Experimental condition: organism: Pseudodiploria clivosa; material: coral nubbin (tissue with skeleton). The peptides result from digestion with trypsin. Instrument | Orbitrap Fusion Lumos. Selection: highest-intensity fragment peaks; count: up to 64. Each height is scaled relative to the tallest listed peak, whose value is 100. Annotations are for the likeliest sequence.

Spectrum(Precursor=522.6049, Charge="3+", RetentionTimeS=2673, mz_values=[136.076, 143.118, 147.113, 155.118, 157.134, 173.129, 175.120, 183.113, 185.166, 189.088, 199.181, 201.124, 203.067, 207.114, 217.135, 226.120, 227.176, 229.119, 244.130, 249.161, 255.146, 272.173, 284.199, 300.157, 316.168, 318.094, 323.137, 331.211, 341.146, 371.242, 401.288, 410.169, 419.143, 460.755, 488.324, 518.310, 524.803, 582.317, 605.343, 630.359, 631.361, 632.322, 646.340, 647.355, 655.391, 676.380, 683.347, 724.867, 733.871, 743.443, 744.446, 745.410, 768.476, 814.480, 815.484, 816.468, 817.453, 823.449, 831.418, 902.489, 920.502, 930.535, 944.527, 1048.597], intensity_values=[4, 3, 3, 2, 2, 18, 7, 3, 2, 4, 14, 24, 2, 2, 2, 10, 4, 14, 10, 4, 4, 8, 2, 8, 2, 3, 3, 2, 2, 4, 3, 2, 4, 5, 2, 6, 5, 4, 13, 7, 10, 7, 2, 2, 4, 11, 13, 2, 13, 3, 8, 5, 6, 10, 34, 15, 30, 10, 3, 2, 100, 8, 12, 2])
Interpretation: no confident match
Measured neutral mass: 1564.793 Da